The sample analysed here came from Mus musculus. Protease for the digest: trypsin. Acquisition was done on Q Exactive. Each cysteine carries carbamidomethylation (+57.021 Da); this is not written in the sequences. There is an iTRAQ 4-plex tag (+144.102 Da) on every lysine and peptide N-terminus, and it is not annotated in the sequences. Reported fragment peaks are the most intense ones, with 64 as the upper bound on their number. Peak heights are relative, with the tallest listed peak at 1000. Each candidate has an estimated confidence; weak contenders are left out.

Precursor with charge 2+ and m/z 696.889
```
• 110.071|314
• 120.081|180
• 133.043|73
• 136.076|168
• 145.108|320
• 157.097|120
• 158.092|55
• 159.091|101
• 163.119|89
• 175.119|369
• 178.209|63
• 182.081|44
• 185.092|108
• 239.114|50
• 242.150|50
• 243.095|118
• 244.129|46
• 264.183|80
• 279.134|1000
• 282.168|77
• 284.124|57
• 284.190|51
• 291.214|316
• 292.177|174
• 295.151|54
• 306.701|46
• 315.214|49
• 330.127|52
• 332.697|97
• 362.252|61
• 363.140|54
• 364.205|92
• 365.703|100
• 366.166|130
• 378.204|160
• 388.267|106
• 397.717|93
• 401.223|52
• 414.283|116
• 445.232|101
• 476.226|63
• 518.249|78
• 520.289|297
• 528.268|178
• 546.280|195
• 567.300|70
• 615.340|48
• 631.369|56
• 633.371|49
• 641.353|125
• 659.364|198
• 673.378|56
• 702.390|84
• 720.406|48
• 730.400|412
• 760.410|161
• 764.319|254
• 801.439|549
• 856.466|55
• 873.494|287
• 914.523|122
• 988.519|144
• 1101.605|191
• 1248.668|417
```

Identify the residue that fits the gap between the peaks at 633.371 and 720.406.
That is a gap of 87.035, so it matches serine (S) (residue mass 87.032).

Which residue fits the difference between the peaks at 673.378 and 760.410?
The gap comes to 87.032. The residue that fits is serine (S), residue mass 87.032.

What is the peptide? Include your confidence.
1. FLDLSLFTHR (high)

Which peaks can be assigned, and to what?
{"y(1)": 175.119, "whole tag": 145.108, "immonium H": 110.071, "b(3)": 520.289, "y(7)": 873.494, "y(9)": 1101.605, "immonium F": 120.081, "b(1)": 292.177, "y(6)": 760.410, "y(8)": 988.519, "b(5)-H2O": 702.390, "a(1)": 264.183, "y(5)": 673.378, "y(7)-NH3": 856.466, "y(1)-NH3": 158.092, "y(2)-NH3": 295.151, "b(4)": 633.371, "b(5)": 720.406}

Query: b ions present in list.
b1, b3, b4 and b5.

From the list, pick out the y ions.
y1, y5, y6, y7, y8 and y9.

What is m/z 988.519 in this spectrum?
mz=988.519; ion=y(8); description=the last 8 residues (DLSLFTHR), charge 1+

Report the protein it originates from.
Monocarboxylate transporter 1 (Slc16a1, P53986), residues 245 to 254.